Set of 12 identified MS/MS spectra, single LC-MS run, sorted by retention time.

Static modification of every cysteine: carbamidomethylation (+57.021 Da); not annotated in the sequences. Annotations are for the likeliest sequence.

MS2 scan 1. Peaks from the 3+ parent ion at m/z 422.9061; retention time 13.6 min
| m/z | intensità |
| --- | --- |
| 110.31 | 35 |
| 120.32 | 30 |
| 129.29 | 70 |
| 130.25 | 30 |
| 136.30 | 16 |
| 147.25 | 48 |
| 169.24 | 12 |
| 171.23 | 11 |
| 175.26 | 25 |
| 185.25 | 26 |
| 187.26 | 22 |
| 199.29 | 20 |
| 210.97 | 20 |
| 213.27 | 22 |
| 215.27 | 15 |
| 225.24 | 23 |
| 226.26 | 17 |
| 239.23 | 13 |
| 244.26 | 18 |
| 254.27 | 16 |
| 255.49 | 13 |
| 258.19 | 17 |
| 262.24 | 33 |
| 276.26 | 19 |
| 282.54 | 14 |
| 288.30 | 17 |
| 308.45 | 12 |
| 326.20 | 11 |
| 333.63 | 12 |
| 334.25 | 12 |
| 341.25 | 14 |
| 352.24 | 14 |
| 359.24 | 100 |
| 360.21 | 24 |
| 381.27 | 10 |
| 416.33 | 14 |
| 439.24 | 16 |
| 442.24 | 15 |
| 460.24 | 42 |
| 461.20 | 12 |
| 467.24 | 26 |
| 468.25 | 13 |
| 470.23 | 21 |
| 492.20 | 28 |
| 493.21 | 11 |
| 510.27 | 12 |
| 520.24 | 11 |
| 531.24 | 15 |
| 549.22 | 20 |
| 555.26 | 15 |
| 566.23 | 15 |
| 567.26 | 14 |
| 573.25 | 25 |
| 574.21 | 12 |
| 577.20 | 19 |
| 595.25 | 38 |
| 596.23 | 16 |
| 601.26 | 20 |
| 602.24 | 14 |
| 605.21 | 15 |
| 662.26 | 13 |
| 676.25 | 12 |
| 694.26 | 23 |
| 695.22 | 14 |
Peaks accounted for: 110.31 [Imm-H], 147.25 [y1], 215.27 [b2], 262.24 [y2], 352.24 [b3], 359.24 [y3], 360.21 [y3 iso1], 439.24 [b4], 460.24 [y4], 461.20 [y4 iso1], 520.24 [b5-18], 573.25 [y5], 574.21 [y5 iso1], 595.25 [b6], 596.23 [b6 iso1], 694.26 [b7]
Call: LTHSVGVLTPDK
Estimated confidence: 0.90
Close rivals: KFISEIISSSR 0.05
Different peptides fit this precursor.

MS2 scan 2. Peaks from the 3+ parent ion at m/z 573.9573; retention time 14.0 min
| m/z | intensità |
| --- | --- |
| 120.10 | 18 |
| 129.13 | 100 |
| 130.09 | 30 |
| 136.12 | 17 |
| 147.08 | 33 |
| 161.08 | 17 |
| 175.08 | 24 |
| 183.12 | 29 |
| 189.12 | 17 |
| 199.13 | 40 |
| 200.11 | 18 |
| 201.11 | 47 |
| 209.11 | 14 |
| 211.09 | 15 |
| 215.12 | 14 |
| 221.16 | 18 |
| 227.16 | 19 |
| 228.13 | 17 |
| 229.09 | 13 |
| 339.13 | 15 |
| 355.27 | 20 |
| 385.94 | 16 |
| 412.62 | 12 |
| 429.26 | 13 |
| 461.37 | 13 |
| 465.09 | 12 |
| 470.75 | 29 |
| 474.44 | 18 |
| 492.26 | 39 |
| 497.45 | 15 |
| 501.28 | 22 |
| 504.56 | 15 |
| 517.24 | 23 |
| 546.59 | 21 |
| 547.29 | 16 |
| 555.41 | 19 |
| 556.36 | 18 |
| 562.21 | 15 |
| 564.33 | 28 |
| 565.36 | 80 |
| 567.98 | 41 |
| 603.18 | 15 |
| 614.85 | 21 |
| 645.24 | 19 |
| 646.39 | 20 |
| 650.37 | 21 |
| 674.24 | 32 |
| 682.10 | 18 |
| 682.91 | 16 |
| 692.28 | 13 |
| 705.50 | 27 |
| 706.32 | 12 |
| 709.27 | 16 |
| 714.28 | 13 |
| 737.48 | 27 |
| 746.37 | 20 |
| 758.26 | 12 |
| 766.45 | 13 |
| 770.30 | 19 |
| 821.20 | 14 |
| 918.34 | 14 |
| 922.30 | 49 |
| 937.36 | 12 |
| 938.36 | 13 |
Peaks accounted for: 175.08 [y1], 201.11 [a2], 211.09 [b2-18], 339.13 [b3-18], 501.28 [y4], 567.98 [precursor-18^3+], 709.27 [y6], 746.37 [y13^2+], 937.36 [y8]
Call: EVQAM[Oxidation]HALDHANLVR
Estimated confidence: 0.99

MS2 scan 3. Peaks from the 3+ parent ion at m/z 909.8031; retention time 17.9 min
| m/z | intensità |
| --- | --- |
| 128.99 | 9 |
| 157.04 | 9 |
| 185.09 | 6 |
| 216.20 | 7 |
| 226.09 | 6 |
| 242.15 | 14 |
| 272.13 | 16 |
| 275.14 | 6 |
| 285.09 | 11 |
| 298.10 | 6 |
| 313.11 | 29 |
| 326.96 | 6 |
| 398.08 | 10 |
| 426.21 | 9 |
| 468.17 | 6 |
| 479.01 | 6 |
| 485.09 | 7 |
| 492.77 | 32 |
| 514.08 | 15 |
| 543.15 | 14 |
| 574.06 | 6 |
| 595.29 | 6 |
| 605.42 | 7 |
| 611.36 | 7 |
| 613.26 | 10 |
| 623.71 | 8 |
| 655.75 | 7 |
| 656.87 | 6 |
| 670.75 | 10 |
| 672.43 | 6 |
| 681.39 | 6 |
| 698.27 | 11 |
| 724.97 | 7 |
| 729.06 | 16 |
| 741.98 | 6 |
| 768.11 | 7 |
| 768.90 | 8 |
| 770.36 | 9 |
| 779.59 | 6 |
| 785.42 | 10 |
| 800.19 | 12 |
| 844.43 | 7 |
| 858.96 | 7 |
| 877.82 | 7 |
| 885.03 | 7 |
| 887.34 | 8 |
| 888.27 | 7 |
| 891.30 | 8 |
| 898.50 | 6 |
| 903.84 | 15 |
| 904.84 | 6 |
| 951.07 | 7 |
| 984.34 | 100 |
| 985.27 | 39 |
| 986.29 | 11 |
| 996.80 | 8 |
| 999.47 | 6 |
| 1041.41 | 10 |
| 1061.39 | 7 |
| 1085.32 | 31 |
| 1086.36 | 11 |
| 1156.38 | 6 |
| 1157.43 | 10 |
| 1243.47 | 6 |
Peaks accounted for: 157.04 [a2 or y1-18], 185.09 [b2], 242.15 [b3], 272.13 [y2], 285.09 [a4], 313.11 [b4], 398.08 [a5], 426.21 [b5], 492.77 [y9^2+], 514.08 [y4], 543.15 [y10^2+], 611.36 [b14-18^2+], 655.75 [b15^2+], 698.27 [b8], 729.06 [y6], 785.42 [b9], 800.19 [y7], 887.34 [y8], 903.84 [precursor-18^3+], 984.34 [y9], 985.27 [y9 iso1], 1085.32 [y10], 1086.36 [y10 iso1], 1156.38 [y11]
Call: ALGAISNASKPASAASSSATPSASQELPR
Estimated confidence: 0.99

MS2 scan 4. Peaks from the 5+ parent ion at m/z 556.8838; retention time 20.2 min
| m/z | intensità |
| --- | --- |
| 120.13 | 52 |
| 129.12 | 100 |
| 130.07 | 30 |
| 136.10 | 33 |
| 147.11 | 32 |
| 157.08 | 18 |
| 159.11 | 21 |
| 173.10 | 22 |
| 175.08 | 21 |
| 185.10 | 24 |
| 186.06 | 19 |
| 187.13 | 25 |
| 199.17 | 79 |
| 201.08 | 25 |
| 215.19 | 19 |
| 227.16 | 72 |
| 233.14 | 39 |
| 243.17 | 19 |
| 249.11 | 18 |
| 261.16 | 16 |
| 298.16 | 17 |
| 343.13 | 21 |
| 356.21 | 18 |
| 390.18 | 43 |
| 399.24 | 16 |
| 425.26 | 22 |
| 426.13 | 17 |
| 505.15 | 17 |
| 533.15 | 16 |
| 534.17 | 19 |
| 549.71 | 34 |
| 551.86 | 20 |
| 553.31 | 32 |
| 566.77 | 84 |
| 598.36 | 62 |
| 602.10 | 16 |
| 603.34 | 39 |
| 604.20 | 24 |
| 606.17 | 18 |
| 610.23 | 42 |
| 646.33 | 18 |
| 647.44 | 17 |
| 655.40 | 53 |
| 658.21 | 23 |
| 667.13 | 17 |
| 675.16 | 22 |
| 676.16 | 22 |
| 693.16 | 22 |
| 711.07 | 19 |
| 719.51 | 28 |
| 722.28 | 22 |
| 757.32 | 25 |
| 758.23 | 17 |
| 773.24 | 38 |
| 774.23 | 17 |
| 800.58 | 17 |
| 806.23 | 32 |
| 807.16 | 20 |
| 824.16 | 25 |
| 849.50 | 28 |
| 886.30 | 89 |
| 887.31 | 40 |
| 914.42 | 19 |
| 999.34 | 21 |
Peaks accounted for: 129.12 [y1-18 or b2^2+], 136.10 [Imm-Y], 147.11 [y1], 159.11 [Imm-W], 187.13 [y2-17], 390.18 [y3], 505.15 [y4], 553.31 [precursor-18^5+], 566.77 [y14^3+], 598.36 [y10^2+], 602.10 [y5], 606.17 [b5-17], 655.40 [y11^2+], 719.51 [y12^2+], 849.50 [y14^2+], 914.42 [y15^2+]
Call: QQQHTSMLEPYKNPNLLRPDWGK
Estimated confidence: 0.99

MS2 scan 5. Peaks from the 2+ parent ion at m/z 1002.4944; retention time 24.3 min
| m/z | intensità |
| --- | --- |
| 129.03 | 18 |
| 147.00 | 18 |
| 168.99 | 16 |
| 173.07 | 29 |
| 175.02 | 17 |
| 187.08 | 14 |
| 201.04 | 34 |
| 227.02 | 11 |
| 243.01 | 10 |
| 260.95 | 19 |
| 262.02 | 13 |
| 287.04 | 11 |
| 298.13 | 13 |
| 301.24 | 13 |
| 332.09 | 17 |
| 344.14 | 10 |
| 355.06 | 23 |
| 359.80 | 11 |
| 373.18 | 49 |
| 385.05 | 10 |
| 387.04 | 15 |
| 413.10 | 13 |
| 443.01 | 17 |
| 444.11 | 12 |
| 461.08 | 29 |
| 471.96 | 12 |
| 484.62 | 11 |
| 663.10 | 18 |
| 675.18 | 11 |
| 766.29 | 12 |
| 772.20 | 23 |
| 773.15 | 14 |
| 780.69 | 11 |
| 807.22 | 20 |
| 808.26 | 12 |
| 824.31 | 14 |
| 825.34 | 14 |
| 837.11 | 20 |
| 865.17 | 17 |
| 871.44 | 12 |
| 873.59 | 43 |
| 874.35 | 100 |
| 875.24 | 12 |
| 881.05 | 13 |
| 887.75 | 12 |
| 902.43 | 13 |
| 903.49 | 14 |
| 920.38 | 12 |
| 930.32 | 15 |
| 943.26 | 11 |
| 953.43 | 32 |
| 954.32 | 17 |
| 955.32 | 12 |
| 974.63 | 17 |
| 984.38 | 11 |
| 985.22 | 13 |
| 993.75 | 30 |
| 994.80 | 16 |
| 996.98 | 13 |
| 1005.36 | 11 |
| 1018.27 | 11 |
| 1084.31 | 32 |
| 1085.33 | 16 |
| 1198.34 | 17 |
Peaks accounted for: 129.03 [y1-18], 147.00 [y1], 173.07 [a2], 201.04 [b2], 332.09 [b3], 373.18 [y3], 461.08 [b4], 675.18 [b6], 902.43 [y16^2+], 993.75 [precursor-18^2+]
Call: SLMEVDLDESIKEAAPEK
Estimated confidence: 0.99

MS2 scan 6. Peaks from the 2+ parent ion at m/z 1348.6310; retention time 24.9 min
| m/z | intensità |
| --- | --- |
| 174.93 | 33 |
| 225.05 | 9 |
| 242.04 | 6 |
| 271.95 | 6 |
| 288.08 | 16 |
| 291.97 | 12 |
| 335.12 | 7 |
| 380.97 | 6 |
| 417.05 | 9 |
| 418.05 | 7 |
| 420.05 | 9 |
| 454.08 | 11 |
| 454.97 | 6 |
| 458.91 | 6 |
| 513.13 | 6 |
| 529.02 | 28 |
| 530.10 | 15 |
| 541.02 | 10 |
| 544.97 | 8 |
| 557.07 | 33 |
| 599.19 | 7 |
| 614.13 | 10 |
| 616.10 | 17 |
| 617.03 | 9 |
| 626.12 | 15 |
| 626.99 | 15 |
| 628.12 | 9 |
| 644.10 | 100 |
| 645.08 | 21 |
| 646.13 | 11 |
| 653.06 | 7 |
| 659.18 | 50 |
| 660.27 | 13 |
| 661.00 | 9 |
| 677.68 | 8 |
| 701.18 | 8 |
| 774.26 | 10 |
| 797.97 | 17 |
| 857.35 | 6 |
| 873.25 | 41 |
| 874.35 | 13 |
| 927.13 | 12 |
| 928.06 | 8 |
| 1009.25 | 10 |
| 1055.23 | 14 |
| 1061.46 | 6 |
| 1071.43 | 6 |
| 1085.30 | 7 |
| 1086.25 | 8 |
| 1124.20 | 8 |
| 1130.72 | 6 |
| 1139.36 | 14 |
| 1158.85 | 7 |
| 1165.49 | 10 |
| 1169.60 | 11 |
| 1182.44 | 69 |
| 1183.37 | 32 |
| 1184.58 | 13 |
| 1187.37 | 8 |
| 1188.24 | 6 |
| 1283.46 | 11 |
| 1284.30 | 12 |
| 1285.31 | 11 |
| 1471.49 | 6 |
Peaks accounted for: 174.93 [y1], 288.08 [y2], 291.97 [b2], 417.05 [y3], 420.05 [b3], 529.02 [a4], 557.07 [b4], 616.10 [a5], 626.12 [b5-18], 626.99 [b5-17], 644.10 [b5], 645.08 [b5 iso1], 659.18 [y5], 660.27 [y5 iso1], 774.26 [y6], 873.25 [y7], 874.35 [y7 iso1], 927.13 [b8], 928.06 [b8 iso1], 1055.23 [b9], 1061.46 [y19-18^2+], 1085.30 [y9], 1139.36 [y20^2+], 1165.49 [y10-17], 1182.44 [y10], 1183.37 [y10 iso1], 1283.46 [y11]
Call: MCQHSPSVQMVQTPPDVDLEELR
Estimated confidence: 0.99

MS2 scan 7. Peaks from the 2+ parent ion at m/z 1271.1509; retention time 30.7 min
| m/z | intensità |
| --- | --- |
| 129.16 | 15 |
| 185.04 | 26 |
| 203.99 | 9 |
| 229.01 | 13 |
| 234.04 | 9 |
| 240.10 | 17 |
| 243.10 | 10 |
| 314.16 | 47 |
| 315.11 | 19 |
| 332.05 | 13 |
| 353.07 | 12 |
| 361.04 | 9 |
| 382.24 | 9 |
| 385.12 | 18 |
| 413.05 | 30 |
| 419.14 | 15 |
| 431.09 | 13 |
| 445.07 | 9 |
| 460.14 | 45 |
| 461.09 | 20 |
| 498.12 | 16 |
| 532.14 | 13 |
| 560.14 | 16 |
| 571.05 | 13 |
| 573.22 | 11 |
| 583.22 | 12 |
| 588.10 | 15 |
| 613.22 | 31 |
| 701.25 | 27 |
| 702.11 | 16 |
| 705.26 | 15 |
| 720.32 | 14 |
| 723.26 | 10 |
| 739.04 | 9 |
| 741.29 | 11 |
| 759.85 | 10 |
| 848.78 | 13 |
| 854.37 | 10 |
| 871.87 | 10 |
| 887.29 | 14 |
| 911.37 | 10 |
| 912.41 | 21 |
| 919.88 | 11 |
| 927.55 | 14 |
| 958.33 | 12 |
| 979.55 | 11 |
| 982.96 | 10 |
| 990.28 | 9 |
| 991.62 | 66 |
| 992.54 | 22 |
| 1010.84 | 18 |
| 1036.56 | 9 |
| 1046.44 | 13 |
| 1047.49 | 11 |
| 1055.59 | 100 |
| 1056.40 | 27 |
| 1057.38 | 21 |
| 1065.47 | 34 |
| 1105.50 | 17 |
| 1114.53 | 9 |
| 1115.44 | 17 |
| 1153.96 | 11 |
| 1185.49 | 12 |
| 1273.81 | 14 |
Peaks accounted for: 185.04 [b2], 203.99 [y2], 314.16 [b3], 332.05 [y3], 385.12 [a4], 413.05 [b4], 460.14 [y4], 532.14 [a5], 560.14 [b5], 588.10 [y5], 701.25 [y6], 702.11 [y6 iso1], 705.26 [y13^2+], 887.29 [y8], 958.33 [y9], 990.28 [b9], 991.62 [y19^2+], 1065.47 [y20^2+], 1105.50 [b21^2+ or y21-18^2+], 1114.53 [y21^2+ or b11-18], 1185.49 [y11]
Call: ALEVFPDFAAAHSNLASVLQQQGK
Estimated confidence: 0.90

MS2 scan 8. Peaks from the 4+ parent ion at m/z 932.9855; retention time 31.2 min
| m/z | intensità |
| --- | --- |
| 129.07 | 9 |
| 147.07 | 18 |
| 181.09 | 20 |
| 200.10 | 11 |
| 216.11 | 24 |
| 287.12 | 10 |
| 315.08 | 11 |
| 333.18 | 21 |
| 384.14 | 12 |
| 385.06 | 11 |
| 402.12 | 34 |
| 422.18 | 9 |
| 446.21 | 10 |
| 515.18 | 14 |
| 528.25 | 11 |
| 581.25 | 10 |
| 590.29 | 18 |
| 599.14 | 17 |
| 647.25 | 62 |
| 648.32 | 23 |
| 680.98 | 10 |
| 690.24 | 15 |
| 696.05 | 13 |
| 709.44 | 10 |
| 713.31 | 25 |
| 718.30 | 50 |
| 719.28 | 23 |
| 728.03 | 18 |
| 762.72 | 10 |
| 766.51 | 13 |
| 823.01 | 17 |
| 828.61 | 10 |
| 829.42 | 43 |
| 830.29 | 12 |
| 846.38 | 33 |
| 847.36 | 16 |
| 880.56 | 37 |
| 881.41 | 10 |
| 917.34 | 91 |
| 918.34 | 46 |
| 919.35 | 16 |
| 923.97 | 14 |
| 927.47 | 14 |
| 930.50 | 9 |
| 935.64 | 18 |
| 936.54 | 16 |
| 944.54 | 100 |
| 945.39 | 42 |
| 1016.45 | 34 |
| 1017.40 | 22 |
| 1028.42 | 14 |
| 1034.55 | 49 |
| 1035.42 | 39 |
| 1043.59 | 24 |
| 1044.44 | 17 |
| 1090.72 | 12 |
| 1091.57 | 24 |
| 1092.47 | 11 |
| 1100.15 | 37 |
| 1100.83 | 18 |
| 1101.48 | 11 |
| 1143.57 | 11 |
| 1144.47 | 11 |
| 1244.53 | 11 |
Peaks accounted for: 147.07 [y1], 315.08 [y3-18], 333.18 [y3], 384.14 [b4], 446.21 [y4], 581.25 [b6-18], 590.29 [y6], 599.14 [b6], 647.25 [y7], 648.32 [y7 iso1], 709.44 [b13^2+], 718.30 [y8], 719.28 [y8 iso1], 766.51 [b14^2+], 823.01 [b15^2+], 846.38 [y9], 847.36 [y9 iso1], 880.56 [b16^2+], 917.34 [y10], 918.34 [y10 iso1], 944.54 [b17^2+], 1016.45 [y11], 1017.40 [y11 iso1], 1043.59 [b19^2+], 1100.15 [b20^2+], 1143.57 [b21^2+], 1244.53 [y13]
Call: APSQSQPMQVLHINLDQPTISQADLVAQAGGSLSVK
Estimated confidence: 0.99

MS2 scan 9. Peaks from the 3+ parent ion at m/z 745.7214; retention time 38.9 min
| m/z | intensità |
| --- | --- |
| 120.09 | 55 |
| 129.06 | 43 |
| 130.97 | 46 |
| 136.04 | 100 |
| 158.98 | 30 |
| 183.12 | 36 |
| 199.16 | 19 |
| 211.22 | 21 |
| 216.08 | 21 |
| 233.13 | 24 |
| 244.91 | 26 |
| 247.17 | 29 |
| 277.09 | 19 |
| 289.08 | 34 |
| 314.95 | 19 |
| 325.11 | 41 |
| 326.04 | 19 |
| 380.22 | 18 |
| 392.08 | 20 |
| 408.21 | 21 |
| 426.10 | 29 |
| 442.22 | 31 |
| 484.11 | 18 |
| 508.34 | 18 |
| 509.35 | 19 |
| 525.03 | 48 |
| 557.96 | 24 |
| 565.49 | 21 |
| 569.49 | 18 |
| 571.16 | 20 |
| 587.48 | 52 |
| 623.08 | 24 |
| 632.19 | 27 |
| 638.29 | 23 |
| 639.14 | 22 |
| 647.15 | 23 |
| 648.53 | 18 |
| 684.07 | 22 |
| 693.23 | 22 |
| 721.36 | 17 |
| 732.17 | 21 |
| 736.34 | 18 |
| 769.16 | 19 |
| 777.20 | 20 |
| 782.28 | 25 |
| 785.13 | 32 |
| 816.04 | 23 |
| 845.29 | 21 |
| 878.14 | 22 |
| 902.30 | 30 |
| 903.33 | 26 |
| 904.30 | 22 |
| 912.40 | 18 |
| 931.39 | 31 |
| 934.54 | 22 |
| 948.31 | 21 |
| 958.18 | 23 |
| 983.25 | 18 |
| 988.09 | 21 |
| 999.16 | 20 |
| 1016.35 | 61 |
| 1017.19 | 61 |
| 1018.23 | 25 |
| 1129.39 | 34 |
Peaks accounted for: 120.09 [Imm-F], 129.06 [y1-18], 130.97 [a2], 136.04 [Imm-Y], 158.98 [b2], 408.21 [y7^2+], 442.22 [y4], 565.49 [y10^2+], 571.16 [y5], 623.08 [y16^3+], 693.23 [y18^3+], 902.30 [y8], 1016.35 [y9], 1129.39 [y10]
Call: SAPLNTVLFYINSMLEASHK
Estimated confidence: 0.99

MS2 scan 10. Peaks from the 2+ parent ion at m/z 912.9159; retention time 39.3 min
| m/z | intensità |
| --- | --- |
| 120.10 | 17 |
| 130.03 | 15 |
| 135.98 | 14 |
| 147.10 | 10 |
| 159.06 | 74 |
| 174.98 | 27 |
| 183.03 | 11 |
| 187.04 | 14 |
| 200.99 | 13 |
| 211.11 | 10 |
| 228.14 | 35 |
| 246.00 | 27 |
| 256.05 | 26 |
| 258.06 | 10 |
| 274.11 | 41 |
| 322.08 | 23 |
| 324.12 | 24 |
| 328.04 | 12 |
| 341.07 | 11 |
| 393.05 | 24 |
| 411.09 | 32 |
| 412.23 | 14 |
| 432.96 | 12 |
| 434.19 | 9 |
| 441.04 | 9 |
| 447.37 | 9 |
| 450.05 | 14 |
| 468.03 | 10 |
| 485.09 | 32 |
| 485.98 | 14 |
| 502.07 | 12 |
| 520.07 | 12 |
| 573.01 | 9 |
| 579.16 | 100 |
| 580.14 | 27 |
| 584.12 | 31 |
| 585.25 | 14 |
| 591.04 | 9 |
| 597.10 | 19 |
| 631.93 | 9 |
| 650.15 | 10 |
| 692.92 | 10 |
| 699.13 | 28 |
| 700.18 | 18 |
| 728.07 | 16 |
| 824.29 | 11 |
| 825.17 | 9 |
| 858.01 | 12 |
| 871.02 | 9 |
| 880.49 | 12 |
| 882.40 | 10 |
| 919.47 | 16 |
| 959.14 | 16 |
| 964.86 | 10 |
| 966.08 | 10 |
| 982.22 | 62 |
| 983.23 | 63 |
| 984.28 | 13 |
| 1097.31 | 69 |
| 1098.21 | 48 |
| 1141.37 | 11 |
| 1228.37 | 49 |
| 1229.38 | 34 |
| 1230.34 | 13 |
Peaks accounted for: 135.98 [Imm-Y], 159.06 [Imm-W], 174.98 [y1], 183.03 [a2], 211.11 [b2], 322.08 [y2], 324.12 [b3], 393.05 [b4-18], 411.09 [b4], 468.03 [y3-17], 485.09 [y3], 579.16 [b5-18], 584.12 [y4], 585.25 [y4 iso1], 597.10 [b5], 699.13 [y5], 728.07 [b6], 982.22 [y8], 1097.31 [y9], 1098.21 [y9 iso1], 1228.37 [y10], 1229.38 [y10 iso1]
Call: [Gln->pyro-Glu]-QVISWMDAPDDVYFR
Estimated confidence: 0.99

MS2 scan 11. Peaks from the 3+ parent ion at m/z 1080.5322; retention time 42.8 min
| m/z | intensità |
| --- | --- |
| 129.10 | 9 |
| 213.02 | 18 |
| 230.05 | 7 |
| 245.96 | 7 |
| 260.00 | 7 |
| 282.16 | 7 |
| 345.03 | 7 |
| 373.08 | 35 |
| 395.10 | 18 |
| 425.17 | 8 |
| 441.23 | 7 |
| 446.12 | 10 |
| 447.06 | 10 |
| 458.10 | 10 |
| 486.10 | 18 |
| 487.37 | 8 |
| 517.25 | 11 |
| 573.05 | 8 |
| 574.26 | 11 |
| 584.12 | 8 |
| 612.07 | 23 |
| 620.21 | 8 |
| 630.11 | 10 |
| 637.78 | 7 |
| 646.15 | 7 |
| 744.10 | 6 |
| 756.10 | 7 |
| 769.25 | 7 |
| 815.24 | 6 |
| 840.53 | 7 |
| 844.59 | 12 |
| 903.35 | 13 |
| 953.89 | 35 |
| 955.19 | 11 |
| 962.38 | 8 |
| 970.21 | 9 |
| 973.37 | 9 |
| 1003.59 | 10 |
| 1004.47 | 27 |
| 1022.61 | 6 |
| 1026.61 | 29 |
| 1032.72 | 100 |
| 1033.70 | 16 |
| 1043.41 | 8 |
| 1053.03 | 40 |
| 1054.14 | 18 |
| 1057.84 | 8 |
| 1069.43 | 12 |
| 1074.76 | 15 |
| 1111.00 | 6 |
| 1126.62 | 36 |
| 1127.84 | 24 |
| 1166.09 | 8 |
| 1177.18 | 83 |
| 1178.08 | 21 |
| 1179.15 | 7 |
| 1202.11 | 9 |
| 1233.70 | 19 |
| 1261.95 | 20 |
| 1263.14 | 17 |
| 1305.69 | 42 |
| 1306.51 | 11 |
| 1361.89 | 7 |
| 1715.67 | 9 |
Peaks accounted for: 129.10 [y1-18], 260.00 [y2], 446.12 [y4], 517.25 [b5], 630.11 [b6], 646.15 [y6], 903.35 [y16^2+], 953.89 [y17^2+], 1003.59 [y18^2+], 1032.72 [y28^3+], 1043.41 [y9-17], 1053.03 [y19^2+], 1074.76 [precursor-18^3+], 1126.62 [y20^2+], 1177.18 [y21^2+], 1261.95 [y23^2+], 1305.69 [y24^2+]
Call: GSPDCLSGLTFVVTGVLESMEREEAESVIK
Estimated confidence: 0.90

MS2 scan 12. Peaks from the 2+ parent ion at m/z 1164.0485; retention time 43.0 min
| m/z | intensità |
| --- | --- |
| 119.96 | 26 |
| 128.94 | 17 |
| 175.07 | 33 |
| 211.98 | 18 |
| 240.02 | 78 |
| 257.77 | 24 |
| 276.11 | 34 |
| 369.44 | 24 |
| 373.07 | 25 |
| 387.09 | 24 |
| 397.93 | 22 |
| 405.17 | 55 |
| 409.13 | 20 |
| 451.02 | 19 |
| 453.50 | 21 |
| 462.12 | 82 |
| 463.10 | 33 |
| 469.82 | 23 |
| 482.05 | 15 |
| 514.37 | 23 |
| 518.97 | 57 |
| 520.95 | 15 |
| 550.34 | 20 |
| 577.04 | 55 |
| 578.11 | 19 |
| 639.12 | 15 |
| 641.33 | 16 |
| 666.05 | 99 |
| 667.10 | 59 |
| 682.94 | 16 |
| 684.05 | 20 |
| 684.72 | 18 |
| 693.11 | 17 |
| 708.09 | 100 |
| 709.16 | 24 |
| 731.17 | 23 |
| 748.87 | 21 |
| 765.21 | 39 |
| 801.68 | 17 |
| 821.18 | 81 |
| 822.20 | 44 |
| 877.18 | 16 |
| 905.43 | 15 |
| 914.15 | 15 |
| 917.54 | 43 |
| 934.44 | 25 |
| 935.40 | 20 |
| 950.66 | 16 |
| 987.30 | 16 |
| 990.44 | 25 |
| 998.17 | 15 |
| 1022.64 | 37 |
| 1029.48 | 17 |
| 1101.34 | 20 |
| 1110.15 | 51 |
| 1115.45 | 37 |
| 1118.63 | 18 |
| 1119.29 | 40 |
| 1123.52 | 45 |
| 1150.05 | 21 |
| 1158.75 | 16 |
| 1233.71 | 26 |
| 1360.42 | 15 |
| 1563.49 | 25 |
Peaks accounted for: 119.96 [Imm-F], 175.07 [y1], 240.02 [b2-18], 257.77 [b2], 276.11 [y2], 387.09 [b3-18 or y3-18], 405.17 [y3 or b3], 462.12 [y4], 463.10 [y4 iso1], 518.97 [b4], 577.04 [y5], 578.11 [y5 iso1], 666.05 [b5], 708.09 [y6], 709.16 [y6 iso1], 765.21 [b6], 821.18 [y7], 822.20 [y7 iso1], 934.44 [y8], 987.30 [y9-18], 1101.34 [y10-18], 1119.29 [y10], 1360.42 [y12]
Call: [Acetyl]-SQFNFVSDLQNALIMDGETR
Estimated confidence: 0.99

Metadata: Organisms in this study: Drosophila melanogaster and Homo sapiens. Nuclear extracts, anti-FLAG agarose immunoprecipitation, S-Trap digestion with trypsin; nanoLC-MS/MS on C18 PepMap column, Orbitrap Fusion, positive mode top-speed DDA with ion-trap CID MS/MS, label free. The sample: strain: S2. The proteins underwent trypsin digestion. Analysis was carried out on Orbitrap Fusion. Fragment tolerance: 0.5 m/z.